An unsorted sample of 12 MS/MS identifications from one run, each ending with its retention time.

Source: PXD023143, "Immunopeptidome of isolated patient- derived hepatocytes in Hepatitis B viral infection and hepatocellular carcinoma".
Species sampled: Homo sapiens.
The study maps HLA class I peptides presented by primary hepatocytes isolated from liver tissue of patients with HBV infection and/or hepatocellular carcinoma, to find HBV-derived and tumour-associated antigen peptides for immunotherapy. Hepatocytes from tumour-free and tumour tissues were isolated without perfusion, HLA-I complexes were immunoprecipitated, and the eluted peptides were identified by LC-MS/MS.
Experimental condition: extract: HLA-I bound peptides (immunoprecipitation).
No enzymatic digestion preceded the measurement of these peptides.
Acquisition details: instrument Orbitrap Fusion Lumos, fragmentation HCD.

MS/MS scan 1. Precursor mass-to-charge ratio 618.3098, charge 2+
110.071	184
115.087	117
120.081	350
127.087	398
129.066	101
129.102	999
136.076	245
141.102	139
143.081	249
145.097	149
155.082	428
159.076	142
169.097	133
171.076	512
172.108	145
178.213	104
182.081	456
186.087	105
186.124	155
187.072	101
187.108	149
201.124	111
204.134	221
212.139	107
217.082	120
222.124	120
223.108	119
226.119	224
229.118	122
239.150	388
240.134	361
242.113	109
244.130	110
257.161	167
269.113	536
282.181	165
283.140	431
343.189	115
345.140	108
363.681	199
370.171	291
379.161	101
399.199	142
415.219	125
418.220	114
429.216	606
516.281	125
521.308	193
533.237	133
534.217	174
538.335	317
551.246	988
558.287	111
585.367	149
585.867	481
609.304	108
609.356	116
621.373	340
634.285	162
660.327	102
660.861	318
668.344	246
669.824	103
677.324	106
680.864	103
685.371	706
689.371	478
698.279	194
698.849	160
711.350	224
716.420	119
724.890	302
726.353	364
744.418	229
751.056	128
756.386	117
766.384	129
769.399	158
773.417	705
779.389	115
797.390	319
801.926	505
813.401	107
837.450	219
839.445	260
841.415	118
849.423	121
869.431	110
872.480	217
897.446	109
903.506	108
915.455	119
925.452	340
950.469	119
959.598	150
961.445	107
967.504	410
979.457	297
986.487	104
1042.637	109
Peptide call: KQPAIM(+15.99)PGQSY
Posterior probability: 99%
Peak assignments:
| m/z | ion |
|---|---|
| 136.076 | imm Y |
| 182.081 | y1 |
| 239.150 | b2-H2O |
| 240.134 | b2-NH3 |
| 257.161 | b2 |
| 269.113 | y2 |
| 282.181 | int PAI |
| 283.140 | int PGQ |
| 343.189 | b6++ |
| 370.171 | int PGQS |
| 379.161 | y3-H2O |
| 429.216 | int PAIM(+15.99) |
| 521.308 | b5-NH3 |
| 533.237 | y5-H2O |
| 534.217 | y5-NH3 |
| 538.335 | b5 |
| 551.246 | y5 |
| 609.304 | p-H2O++ |
| 621.373 | b6-CH4SO |
| 634.285 | y6-CH4SO |
| 668.344 | b6-NH3 |
| 685.371 | b6 |
| 698.279 | y6 |
| 839.445 | b8 |
| 903.506 | b9-CH4SO |
| 915.455 | y9-CH4SO |
| 950.469 | b9-NH3 |
| 961.445 | y9-H2O |
| 967.504 | b9 |
| 979.457 | y9 |
RT: 38.5 min

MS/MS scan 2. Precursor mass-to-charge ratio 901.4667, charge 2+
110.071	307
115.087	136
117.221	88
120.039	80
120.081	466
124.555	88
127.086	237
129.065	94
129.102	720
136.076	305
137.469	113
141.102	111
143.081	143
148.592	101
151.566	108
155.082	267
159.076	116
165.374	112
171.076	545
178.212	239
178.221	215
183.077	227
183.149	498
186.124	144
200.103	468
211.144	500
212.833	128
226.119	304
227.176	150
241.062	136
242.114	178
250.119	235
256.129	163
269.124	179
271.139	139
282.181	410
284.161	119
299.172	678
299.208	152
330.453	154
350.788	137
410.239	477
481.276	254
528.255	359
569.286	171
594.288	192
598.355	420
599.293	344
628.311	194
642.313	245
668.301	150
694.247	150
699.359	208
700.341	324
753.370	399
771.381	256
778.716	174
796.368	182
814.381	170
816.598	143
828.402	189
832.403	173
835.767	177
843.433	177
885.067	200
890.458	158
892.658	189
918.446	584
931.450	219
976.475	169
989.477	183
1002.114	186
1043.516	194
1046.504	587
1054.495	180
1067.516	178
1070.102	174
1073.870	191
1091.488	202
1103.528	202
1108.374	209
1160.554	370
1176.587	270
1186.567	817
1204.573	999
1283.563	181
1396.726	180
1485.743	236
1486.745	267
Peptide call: NYLHATAFQGTPLAQAV
Posterior probability: 99%
Peak assignments:
| m/z | ion |
|---|---|
| 110.071 | imm H |
| 120.081 | imm F |
| 136.076 | imm Y |
| 250.119 | a2 |
| 256.129 | int GTP |
| 271.139 | int AQA |
| 282.181 | int PLA |
| 299.172 | y3-H2O |
| 410.239 | int PLAQ |
| 481.276 | int PLAQA |
| 528.255 | b4 |
| 598.355 | y6 |
| 599.293 | b5 |
| 642.313 | b12-H2O++ |
| 700.341 | b6 |
| 753.370 | b7-H2O |
| 771.381 | b7 |
| 918.446 | b8 |
| 1046.504 | b9 |
| 1103.528 | b10 |
| 1186.567 | b11-H2O |
| 1204.573 | b11 |
| 1485.743 | b14 |
| 1486.745 | b14 iso1 |
RT: 74.3 min

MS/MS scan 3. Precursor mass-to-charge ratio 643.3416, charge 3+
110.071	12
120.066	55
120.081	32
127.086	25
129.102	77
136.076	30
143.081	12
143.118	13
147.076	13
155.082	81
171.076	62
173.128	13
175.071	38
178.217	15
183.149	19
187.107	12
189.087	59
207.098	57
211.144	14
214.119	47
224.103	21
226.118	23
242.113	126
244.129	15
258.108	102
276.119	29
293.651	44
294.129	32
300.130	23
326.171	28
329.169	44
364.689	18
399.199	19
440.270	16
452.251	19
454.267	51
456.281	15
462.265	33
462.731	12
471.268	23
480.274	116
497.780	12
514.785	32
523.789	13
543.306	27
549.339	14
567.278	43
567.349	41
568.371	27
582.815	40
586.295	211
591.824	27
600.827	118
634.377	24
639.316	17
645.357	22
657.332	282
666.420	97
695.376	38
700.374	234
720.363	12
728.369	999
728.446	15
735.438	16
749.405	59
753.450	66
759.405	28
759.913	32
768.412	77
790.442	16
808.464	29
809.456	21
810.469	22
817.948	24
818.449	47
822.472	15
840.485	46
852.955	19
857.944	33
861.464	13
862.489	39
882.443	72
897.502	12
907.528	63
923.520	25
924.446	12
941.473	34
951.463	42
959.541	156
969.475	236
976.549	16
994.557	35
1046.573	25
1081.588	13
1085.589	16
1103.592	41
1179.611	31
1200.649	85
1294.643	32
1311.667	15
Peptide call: RVSQDAAPGSPLDKLVSST
Posterior probability: 99%
Peak assignments:
| m/z | ion |
|---|---|
| 120.066 | y1 |
| 120.081 | b2-NH3++ |
| 127.086 | int PG-CO |
| 143.081 | int AA |
| 147.076 | int SS-CO |
| 155.082 | int PG |
| 175.071 | int SS |
| 183.149 | int PL-CO |
| 187.107 | int VS |
| 189.087 | y2-H2O |
| 207.098 | y2 |
| 211.144 | int PL |
| 224.103 | int PGS-H2O |
| 226.118 | int APG |
| 242.113 | int PGS |
| 244.129 | int DK |
| 258.108 | int DAA |
| 276.119 | y3-H2O |
| 293.651 | b5++ |
| 294.129 | y3 |
| 326.171 | int PLD |
| 329.169 | b6++ |
| 364.689 | b7++ |
| 452.251 | int PGSPL |
| 454.267 | int PLDK |
| 456.281 | int DKLV |
| 471.268 | b4 |
| 480.274 | y9++ |
| 514.785 | y10-H2O++ |
| 523.789 | y10++ |
| 567.278 | int PGSPLD |
| 567.349 | int PLDKL |
| 586.295 | b5 |
| 591.824 | y12-H2O++ |
| 600.827 | y12++ |
| 634.377 | y6 |
| 639.316 | b6-H2O |
| 657.332 | b6 |
| 666.420 | int PLDKLV |
| 700.374 | a7 |
| 728.369 | b7 |
| 749.405 | y7 |
| 759.405 | b15-H2O++ |
| 759.913 | b15-H2O++ iso1 |
| 768.412 | b15++ |
| 817.948 | b16++ |
| 852.955 | b17-NH3++ |
| 861.464 | b17++ |
| 862.489 | y8 |
| 882.443 | b9 |
| 951.463 | b10-H2O |
| 959.541 | y9 |
| 969.475 | b10 |
| 1046.573 | y10 |
| 1085.589 | y11-H2O |
| 1103.592 | y11 |
| 1179.611 | b12 |
| 1200.649 | y12 |
| 1294.643 | b13 |
RT: 60.6 min

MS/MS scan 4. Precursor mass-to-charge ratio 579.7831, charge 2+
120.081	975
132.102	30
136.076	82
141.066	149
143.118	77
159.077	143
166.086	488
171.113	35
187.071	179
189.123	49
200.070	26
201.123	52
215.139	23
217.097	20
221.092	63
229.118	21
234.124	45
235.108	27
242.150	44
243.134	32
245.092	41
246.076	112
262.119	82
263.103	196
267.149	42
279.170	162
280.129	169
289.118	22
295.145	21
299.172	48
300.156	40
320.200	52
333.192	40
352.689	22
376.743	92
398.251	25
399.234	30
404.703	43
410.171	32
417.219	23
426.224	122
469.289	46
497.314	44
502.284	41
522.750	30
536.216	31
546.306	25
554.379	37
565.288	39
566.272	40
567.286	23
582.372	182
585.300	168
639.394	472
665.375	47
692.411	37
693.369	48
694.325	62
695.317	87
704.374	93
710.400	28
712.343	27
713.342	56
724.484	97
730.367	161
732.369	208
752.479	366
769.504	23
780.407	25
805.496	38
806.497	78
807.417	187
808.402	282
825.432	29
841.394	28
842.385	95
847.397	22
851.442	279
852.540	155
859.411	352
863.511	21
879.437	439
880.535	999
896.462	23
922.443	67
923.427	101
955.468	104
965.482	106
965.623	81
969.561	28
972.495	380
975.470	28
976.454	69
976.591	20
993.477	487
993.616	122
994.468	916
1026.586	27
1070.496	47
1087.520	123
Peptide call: ADLERFFNF
Posterior probability: 99%
Peak assignments:
| m/z | ion |
|---|---|
| 120.081 | imm F |
| 159.077 | a2 |
| 166.086 | y1 |
| 187.071 | b2 |
| 201.123 | int DL-CO |
| 215.139 | int LE-CO |
| 229.118 | int DL |
| 243.134 | int LE |
| 262.119 | y2-H2O |
| 263.103 | y2-NH3 |
| 267.149 | int FF-CO |
| 280.129 | y2 |
| 295.145 | int FF |
| 300.156 | b3 |
| 399.234 | int LER |
| 410.171 | y3-NH3 |
| 546.306 | int LERF |
| 565.288 | int RFFN |
| 567.286 | b5-H2O |
| 585.300 | b5 |
| 704.374 | a6 |
| 713.342 | y5-NH3 |
| 730.367 | y5 |
| 732.369 | b6 |
| 841.394 | y6-H2O |
| 842.385 | y6-NH3 |
| 851.442 | a7 |
| 859.411 | y6 |
| 879.437 | b7 |
| 955.468 | y7-NH3 |
| 965.482 | a8 |
| 972.495 | y7 |
| 975.470 | b8-H2O |
| 976.454 | b8-NH3 |
| 993.477 | b8 |
| 1070.496 | y8-NH3 |
| 1087.520 | y8 |
RT: 86.7 min

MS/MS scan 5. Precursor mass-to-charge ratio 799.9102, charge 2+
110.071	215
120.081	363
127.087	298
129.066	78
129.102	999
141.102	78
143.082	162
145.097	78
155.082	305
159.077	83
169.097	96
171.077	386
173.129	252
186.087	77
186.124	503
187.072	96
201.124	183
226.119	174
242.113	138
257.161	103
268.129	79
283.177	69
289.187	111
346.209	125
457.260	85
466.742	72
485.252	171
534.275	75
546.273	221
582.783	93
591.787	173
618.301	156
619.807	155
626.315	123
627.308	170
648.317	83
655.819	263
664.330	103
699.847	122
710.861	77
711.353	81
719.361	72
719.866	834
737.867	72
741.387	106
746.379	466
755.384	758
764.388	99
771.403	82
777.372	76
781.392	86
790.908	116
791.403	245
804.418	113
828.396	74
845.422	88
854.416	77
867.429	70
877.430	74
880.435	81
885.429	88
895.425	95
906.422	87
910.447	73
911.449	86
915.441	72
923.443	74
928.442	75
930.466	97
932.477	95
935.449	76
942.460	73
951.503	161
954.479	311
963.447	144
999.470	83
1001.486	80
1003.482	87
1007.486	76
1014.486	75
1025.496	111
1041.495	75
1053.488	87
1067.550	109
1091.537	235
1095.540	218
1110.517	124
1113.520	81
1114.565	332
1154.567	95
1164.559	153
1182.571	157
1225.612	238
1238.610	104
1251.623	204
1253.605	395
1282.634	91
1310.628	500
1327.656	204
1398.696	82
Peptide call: SLFHYRQYSAGKAA
Posterior probability: 99%
Peak assignments:
| m/z | ion |
|---|---|
| 110.071 | imm H |
| 120.081 | imm F |
| 129.066 | int AG |
| 143.082 | y2-H2O |
| 159.077 | int SA |
| 173.129 | a2 |
| 186.124 | int GK |
| 201.124 | b2 |
| 257.161 | int AGK |
| 289.187 | y3 |
| 346.209 | y4 |
| 457.260 | a4 |
| 466.742 | b7++ |
| 485.252 | b4 |
| 582.783 | b9-H2O++ |
| 591.787 | b9++ |
| 618.301 | b10-H2O++ |
| 626.315 | y11++ |
| 627.308 | b10++ |
| 648.317 | b5 |
| 655.819 | b11++ |
| 699.847 | y12++ |
| 710.861 | b12-H2O++ |
| 711.353 | b12-NH3++ |
| 719.866 | b12++ |
| 746.379 | b13-H2O++ |
| 755.384 | b13++ |
| 790.908 | p-H2O++ |
| 804.418 | b6 |
| 915.441 | b7-NH3 |
| 932.477 | b7 |
| 951.503 | y9 |
| 1067.550 | a8 |
| 1095.540 | b8 |
| 1114.565 | y10 |
| 1164.559 | b9-H2O |
| 1182.571 | b9 |
| 1225.612 | a10 |
| 1251.623 | y11 |
| 1253.605 | b10 |
| 1282.634 | a11 |
| 1310.628 | b11 |
| 1398.696 | y12 |
RT: 41.4 min

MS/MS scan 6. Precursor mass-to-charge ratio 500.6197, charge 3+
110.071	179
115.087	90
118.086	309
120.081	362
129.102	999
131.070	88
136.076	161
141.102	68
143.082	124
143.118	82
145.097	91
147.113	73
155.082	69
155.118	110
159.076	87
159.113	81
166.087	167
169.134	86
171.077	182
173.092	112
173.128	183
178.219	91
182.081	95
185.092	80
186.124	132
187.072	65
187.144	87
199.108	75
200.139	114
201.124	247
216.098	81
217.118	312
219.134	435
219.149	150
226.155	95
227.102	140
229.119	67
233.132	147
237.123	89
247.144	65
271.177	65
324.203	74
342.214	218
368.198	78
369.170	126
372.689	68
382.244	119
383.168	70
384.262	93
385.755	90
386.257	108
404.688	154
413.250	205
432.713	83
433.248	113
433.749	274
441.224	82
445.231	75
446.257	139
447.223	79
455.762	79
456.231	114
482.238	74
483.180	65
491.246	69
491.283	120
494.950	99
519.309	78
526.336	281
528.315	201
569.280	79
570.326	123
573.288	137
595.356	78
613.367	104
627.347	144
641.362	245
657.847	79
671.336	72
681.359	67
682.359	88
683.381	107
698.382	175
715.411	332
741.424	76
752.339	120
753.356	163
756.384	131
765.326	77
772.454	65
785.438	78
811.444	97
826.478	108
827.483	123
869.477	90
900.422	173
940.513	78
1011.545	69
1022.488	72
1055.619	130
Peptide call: AAKAALSAGKVSPETV
Posterior probability: 99%
Peak assignments:
| m/z | ion |
|---|---|
| 115.087 | a2 |
| 118.086 | y1 |
| 143.082 | b2 |
| 201.124 | y2-H2O |
| 216.098 | int SAG |
| 219.134 | y2 |
| 271.177 | b3 |
| 324.203 | b4-H2O |
| 342.214 | b4 |
| 384.262 | int KAAL |
| 413.250 | b5 |
| 445.231 | y4 |
| 519.309 | b12-H2O++ |
| 526.336 | b6 |
| 528.315 | b12++ |
| 595.356 | b7-H2O |
| 613.367 | b7 |
| 641.362 | b14++ |
| 741.424 | b9 |
| 869.477 | y9-H2O |
| 1055.619 | b12 |
RT: 40.8 min

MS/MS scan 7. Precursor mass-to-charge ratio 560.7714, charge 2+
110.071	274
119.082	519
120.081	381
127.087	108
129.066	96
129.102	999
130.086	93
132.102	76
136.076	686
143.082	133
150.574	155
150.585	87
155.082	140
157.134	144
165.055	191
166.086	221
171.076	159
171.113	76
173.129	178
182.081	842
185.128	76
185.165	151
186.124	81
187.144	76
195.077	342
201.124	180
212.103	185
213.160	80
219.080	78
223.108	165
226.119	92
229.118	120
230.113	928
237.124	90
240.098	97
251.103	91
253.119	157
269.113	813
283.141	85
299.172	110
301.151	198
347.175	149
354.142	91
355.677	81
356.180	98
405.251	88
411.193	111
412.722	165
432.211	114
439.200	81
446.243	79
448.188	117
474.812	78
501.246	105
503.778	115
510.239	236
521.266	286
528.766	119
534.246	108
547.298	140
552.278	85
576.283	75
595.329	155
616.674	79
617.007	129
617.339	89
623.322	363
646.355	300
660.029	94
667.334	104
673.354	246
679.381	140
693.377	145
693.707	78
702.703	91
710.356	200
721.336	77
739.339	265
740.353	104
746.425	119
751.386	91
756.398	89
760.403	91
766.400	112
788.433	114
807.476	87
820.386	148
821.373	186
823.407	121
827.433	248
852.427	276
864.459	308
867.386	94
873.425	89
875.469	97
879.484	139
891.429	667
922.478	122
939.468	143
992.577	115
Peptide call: TQAM(+15.99)KYLSY
Posterior probability: 99%
Peak assignments:
| m/z | ion |
|---|---|
| 136.076 | imm Y |
| 182.081 | y1 |
| 212.103 | b2-H2O |
| 230.113 | b2 |
| 251.103 | y2-H2O |
| 269.113 | y2 |
| 283.141 | b3-H2O |
| 301.151 | b3 |
| 347.175 | int AM(+15.99)K |
| 405.251 | int KYL |
| 439.200 | int M(+15.99)KY |
| 448.188 | b4 |
| 501.246 | y8-H2O++ |
| 510.239 | y8++ |
| 576.283 | b5 |
| 673.354 | y5 |
| 721.336 | b6-H2O |
| 739.339 | b6 |
| 756.398 | y6-CH4SO |
| 788.433 | b7-CH4SO |
| 820.386 | y6 |
| 827.433 | y7-CH4SO |
| 852.427 | b7 |
| 873.425 | y7-H2O |
| 891.429 | y7 |
| 939.468 | b8 |
RT: 46.5 min

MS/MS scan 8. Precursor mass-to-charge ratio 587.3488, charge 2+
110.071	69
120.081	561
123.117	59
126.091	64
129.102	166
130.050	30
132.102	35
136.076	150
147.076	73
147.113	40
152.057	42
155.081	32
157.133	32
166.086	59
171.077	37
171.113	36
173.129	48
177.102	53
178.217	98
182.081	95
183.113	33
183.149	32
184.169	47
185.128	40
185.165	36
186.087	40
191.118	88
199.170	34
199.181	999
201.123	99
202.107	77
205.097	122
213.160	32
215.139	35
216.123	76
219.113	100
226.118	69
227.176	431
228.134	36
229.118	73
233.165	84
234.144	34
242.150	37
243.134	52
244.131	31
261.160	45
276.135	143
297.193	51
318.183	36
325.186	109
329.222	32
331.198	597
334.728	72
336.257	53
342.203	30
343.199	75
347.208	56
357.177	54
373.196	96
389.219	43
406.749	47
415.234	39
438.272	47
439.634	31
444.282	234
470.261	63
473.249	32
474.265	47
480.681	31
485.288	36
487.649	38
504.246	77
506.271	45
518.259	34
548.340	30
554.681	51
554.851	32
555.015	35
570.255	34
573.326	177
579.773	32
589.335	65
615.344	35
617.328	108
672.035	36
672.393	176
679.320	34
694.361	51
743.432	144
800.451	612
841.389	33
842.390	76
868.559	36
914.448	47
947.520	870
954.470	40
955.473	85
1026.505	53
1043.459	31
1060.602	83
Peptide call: LLFGAVELPSK
Posterior probability: 99%
Peak assignments:
| m/z | ion |
|---|---|
| 120.081 | imm F |
| 129.102 | y1-H2O |
| 147.113 | y1 |
| 171.113 | int AV |
| 177.102 | int FG-CO |
| 199.181 | a2 |
| 201.123 | int VE-CO |
| 205.097 | int FG |
| 215.139 | int EL-CO |
| 227.176 | b2 |
| 228.134 | int GAV |
| 229.118 | int VE |
| 233.165 | int LF-CO |
| 234.144 | y2 |
| 243.134 | int EL |
| 261.160 | int LF |
| 276.135 | int FGA |
| 318.183 | int LFG |
| 331.198 | y3 |
| 342.203 | int VEL |
| 357.177 | int GAVE |
| 389.219 | int LFGA |
| 444.282 | y4 |
| 474.265 | y9++ |
| 573.326 | y5 |
| 672.393 | y6 |
| 743.432 | y7 |
| 800.451 | y8 |
| 947.520 | y9 |
| 1060.602 | y10 |
RT: 76.9 min

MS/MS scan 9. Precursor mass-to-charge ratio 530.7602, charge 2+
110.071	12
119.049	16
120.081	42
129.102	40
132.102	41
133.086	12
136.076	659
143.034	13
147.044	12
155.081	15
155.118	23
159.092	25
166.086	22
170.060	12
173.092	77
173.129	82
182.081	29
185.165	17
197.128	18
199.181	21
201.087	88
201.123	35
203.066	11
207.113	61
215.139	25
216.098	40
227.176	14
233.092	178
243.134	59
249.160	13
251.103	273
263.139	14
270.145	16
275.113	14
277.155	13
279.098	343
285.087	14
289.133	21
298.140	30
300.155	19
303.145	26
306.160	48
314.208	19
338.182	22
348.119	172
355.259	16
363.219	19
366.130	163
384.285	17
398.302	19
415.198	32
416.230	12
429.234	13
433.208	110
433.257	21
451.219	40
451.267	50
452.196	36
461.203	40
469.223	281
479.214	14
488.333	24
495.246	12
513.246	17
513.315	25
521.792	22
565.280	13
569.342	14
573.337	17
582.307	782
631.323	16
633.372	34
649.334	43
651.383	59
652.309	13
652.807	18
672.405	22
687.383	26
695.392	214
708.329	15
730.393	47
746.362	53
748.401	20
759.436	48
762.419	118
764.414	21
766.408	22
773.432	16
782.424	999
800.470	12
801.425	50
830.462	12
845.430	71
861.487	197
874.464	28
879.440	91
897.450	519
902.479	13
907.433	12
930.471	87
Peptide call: YDSIIYRM
Posterior probability: 99%
Peak assignments:
| m/z | ion |
|---|---|
| 136.076 | imm Y |
| 173.129 | int SI-CO |
| 199.181 | int II-CO |
| 201.123 | int SI |
| 203.066 | int DS |
| 227.176 | int II |
| 249.160 | int IY-CO |
| 251.103 | a2 |
| 277.155 | int IY |
| 279.098 | b2 |
| 289.133 | y2-NH3 |
| 306.160 | y2 |
| 314.208 | int SII |
| 348.119 | b3-H2O |
| 366.130 | b3 |
| 429.234 | int DSII |
| 433.257 | int IYR |
| 451.219 | a4 |
| 452.196 | y3-NH3 |
| 461.203 | b4-H2O |
| 469.223 | y3 |
| 479.214 | b4 |
| 565.280 | y4-NH3 |
| 582.307 | y4 |
| 695.392 | y5 |
| 764.414 | y6-H2O |
| 782.424 | y6 |
| 879.440 | y7-H2O |
| 897.450 | y7 |
RT: 62.5 min

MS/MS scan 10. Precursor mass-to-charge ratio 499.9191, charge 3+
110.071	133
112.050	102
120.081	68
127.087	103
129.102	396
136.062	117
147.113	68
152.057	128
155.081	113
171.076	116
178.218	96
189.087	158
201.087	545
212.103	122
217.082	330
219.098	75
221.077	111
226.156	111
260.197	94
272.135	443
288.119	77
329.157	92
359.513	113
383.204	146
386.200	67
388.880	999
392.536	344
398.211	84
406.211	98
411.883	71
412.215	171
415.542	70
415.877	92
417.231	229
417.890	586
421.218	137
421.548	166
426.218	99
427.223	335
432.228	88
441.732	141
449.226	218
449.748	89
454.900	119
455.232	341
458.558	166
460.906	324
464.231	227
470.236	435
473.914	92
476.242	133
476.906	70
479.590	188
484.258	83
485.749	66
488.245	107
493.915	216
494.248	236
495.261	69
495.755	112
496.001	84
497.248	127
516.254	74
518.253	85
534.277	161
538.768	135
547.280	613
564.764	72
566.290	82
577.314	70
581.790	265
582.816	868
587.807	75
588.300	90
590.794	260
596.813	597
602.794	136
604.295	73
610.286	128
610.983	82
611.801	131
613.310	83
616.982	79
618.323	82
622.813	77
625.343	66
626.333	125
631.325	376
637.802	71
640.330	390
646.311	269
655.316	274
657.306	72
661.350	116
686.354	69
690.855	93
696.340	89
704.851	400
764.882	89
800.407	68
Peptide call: DRRDNPKPNVSEA
Posterior probability: 99%
Peak assignments:
| m/z | ion |
|---|---|
| 201.087 | y2-H2O |
| 219.098 | y2 |
| 272.135 | b2 |
| 288.119 | y3-H2O |
| 329.157 | b5++ |
| 412.215 | y8-H2O++ |
| 441.732 | b7++ |
| 493.915 | p-H2O+++ |
| 494.248 | p-NH3+++ |
| 538.768 | b9-NH3++ |
| 547.280 | b9++ |
| 587.807 | b10-H2O++ |
| 588.300 | b10-NH3++ |
| 596.813 | b10++ |
| 631.325 | b11-H2O++ |
| 640.330 | b11++ |
| 657.306 | b5 |
| 696.340 | b12-NH3++ |
| 704.851 | b12++ |
RT: 23.5 min

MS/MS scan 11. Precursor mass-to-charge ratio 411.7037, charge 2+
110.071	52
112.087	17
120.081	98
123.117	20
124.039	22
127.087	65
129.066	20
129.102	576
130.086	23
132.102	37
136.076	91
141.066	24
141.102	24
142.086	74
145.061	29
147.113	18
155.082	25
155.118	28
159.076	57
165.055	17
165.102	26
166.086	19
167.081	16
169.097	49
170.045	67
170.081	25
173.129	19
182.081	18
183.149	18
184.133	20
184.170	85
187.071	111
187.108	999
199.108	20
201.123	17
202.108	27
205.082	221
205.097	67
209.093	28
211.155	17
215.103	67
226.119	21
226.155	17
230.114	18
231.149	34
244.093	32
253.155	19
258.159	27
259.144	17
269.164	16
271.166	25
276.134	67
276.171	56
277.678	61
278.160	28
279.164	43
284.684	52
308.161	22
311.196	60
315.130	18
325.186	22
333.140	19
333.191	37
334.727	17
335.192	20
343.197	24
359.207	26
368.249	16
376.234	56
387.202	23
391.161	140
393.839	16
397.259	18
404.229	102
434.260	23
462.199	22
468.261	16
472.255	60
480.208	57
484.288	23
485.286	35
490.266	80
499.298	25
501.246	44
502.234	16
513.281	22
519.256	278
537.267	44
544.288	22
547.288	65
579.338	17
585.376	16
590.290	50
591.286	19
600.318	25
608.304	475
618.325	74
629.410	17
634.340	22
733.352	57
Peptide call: DVKFGADA
Posterior probability: 99%
Peak assignments:
| m/z | ion |
|---|---|
| 120.081 | imm F |
| 129.066 | int GA |
| 187.071 | y2-H2O |
| 187.108 | a2 |
| 205.082 | y2 |
| 205.097 | int FG |
| 215.103 | b2 |
| 244.093 | int GAD |
| 276.134 | int FGA |
| 276.171 | int KF |
| 315.130 | y4-H2O |
| 325.186 | b3-H2O |
| 333.140 | y4 |
| 333.191 | int KFG |
| 343.197 | b3 |
| 391.161 | int FGAD |
| 404.229 | int KFGA |
| 462.199 | y5-H2O |
| 472.255 | b4-H2O |
| 480.208 | y5 |
| 490.266 | b4 |
| 547.288 | b5 |
| 590.290 | y6-H2O |
| 600.318 | b6-H2O |
| 608.304 | y6 |
| 618.325 | b6 |
| 733.352 | b7 |
RT: 41.5 min

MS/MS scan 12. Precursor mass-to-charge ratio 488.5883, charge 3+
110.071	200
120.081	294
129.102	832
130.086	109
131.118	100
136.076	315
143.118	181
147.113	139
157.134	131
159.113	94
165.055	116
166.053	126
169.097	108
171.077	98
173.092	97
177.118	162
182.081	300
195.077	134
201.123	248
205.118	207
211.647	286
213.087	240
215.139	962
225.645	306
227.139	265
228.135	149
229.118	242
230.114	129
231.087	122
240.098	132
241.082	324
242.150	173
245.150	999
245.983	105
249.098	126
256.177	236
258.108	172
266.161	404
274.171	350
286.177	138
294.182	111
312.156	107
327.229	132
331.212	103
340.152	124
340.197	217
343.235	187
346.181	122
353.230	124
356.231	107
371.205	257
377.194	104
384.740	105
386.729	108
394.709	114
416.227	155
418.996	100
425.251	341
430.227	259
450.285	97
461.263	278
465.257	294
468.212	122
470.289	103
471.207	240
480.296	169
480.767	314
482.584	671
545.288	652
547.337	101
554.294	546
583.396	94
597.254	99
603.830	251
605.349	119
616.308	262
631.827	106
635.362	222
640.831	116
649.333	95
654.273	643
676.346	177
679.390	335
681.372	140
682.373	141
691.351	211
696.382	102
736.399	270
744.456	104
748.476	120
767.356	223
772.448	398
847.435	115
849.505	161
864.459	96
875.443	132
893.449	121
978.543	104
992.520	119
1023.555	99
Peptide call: QEVEEGLAQHKPV
Posterior probability: 99%
Peak assignments:
| m/z | ion |
|---|---|
| 110.071 | imm H |
| 215.139 | y2 |
| 230.114 | a2 |
| 240.098 | b2-H2O |
| 241.082 | b2-NH3 |
| 242.150 | int GLA |
| 258.108 | b2 |
| 340.152 | b3-NH3 |
| 340.197 | y6++ |
| 343.235 | y3 |
| 425.251 | y8++ |
| 465.257 | int AQHK |
| 468.212 | b4-H2O |
| 480.296 | y4 |
| 480.767 | y9-H2O++ |
| 482.584 | p-H2O+++ |
| 545.288 | y10-H2O++ |
| 554.294 | y10++ |
| 597.254 | b5-H2O |
| 603.830 | y11++ |
| 616.308 | b11-H2O++ |
| 654.273 | b6-H2O |
| 679.390 | y6 |
| 767.356 | b7-H2O |
| 849.505 | y8 |
| 978.543 | y9 |
RT: 37.5 min